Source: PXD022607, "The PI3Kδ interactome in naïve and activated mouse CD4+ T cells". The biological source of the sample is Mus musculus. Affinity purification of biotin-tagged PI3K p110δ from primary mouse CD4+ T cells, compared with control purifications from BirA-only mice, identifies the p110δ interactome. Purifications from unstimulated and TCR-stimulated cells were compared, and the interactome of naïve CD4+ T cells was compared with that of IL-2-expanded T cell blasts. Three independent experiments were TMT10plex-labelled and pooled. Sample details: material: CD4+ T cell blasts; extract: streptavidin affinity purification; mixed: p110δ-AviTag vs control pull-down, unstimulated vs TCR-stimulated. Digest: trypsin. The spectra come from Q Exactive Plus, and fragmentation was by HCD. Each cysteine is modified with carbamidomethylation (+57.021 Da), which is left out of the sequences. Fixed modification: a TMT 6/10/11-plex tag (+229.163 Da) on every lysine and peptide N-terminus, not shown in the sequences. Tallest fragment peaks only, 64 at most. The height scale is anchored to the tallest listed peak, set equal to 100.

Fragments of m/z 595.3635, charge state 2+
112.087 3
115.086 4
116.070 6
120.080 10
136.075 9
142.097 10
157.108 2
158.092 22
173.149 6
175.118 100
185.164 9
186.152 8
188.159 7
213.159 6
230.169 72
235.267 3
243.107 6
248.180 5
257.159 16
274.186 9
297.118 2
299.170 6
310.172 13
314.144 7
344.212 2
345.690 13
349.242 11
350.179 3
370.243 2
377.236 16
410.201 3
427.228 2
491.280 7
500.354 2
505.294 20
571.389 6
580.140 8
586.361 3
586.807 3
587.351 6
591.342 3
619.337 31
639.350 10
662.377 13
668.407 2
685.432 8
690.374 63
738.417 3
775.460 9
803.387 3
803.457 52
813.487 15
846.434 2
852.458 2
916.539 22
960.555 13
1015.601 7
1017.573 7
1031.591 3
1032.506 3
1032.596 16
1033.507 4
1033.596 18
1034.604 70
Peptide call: FQNALLVR
Est. probability: 45%
Other candidates: FQNALIVR (45%); FQNAILVR (5%)
Leucine and isoleucine cannot be told apart here.
Ions assigned, taking the likeliest candidate: y1 +R at 175.118, y2 +V at 274.186, y4 +LL at 500.354, y5 +A at 571.389, y6 +N at 685.432, y7 +Q at 813.487, b1 +F at 377.236, b2 +Q at 505.294, b3 +N at 619.337, b4 +A at 690.374, b5 +L at 803.457, b6 +L at 916.539, b7 +V at 1015.601, y1-H2O at 157.108, y1-NH3 at 158.092, y2-NH3 at 257.159, y3-NH3 at 370.243, y6-NH3 at 668.407, a1 at 349.242, a3 at 591.342, a4 at 662.377, a5 at 775.460, prec-H2O(2+) at 586.361, internal-LV-CO at 185.164, internal-LV at 213.159, internal-QN at 243.107, internal-NAL at 299.170, internal-QNA at 314.144, internal-QNAL at 427.228, R-NH3 immonium at 112.087, F immonium at 120.080, whole tag at 230.169